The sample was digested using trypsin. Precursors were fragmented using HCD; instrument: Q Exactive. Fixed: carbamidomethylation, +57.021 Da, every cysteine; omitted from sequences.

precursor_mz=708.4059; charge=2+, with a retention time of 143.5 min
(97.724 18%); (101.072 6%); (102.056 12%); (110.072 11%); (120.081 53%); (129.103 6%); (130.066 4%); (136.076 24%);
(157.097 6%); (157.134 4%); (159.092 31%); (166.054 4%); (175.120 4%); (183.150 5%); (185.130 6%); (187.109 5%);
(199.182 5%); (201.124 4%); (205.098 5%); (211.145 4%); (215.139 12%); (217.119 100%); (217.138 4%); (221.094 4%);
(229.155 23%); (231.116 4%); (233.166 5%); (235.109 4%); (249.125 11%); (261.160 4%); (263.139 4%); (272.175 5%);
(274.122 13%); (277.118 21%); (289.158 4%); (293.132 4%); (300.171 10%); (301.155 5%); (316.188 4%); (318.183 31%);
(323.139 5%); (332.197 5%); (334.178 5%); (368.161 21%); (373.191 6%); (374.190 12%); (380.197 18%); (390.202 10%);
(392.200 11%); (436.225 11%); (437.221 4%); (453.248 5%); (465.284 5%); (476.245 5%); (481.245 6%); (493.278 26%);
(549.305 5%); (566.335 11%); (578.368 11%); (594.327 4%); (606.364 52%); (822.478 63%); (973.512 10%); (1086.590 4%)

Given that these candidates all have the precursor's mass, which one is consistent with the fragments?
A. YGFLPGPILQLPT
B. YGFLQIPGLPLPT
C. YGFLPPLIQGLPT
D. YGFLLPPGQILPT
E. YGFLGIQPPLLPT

Final answer: D, YGFLLPPGQILPT. b and y ions with a match: 5 for A, 5 for B, 5 for C, 8 for D and 6 for E.

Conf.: 99%
Ions assigned:
101.072,Q immonium
102.056,y1-H2O
120.081,F immonium
136.076,Y immonium
217.119,y2
221.094,b2
318.183,int GFL
368.161,b3
380.197,int PPGQ
453.248,a4
481.245,b4
493.278,int PPGQI
566.335,a5
594.327,b5
606.364,int PPGQIL
822.478,y8
973.512,b9
1086.590,b10